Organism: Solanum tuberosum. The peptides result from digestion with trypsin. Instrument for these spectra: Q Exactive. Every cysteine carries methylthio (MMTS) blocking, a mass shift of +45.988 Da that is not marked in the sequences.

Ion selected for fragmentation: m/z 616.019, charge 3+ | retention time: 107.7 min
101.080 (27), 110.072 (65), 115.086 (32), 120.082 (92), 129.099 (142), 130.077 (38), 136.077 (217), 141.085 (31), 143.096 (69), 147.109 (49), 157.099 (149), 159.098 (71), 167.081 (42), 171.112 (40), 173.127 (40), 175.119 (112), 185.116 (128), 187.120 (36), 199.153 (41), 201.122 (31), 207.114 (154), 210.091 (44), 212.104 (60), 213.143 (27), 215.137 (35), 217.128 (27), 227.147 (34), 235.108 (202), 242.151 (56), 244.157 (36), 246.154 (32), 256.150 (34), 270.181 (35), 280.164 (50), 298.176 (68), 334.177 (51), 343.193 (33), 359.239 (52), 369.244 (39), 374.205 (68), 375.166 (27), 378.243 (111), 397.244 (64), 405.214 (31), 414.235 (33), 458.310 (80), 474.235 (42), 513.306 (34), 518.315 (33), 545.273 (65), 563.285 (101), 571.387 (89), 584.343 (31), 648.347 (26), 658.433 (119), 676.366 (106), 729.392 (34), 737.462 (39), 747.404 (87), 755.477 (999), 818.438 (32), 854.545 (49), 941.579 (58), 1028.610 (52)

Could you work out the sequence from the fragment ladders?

Precursor at m/z 616.019 and 3+, hence neutral mass 1845.035 Da.

y series, reading in from the C-terminus, initial value water plus a proton (19.018):
y1 175.119: +156.101 = R
y2 246.154: +71.035 = A
y3 359.239: +113.085 = L/I
y4 458.310: +99.071 = V
y5 571.387: +113.077 = L/I
y6 658.433: +87.046 = S
y7 755.477: +97.044 = P
y8 854.545: +99.068 = V
y9 941.579: +87.034 = S
y10 1028.610: +87.031 = S
Going from the last y ion to the whole peptide (MH+): 817.43 = a gap of unknown composition

From a start of one proton (1.007), the b ions read from the N-terminal end:
b2 235.108: +234.101 = a gap, perhaps A + Y, or F + S, or H + P
b3 334.177: +99.069 = V
b4 405.214: +71.037 = A
b6 563.285: +158.071 = a gap, perhaps A + S, or G + T
b7 676.366: +113.081 = L/I
b8 747.404: +71.038 = A
b9 818.438: +71.034 = A

That gives <gap 234.101>VA<gap 158.071>LAASSVPSLVLAR; these steps do not settle the rest. Each L may be isoleucine.

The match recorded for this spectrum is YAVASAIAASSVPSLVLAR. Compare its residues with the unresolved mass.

234.101: YA, 234.100 by calculation
158.071: SA, 158.069 by calculation
Total: 1845.036 Da calculated, 1845.035 Da from the precursor.

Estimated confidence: 99%
Ion assignments:
y1+	175.119
y2+	246.154
y3+	359.239
y4+	458.310
y5+	571.387
y6+	658.433
y7+	755.477
y7++	378.243
y8+	854.545
y9+	941.579
y10+	1028.610
b2+	235.108
b3+	334.177
b4+	405.214
b6+	563.285
b7+	676.366
b8+	747.404
b9+	818.438
y7-H2O+	737.462
b5-H2O+	474.235
b6-H2O+	545.273
b8-H2O+	729.392
a2+	207.114
internal-AV	171.112
internal-SL-CO	173.127
internal-SL	201.122
internal-AVA	242.151
internal-PSL-H2O	280.164
internal-PSL	298.176
internal-VPSL	397.244
imm(Y)	136.077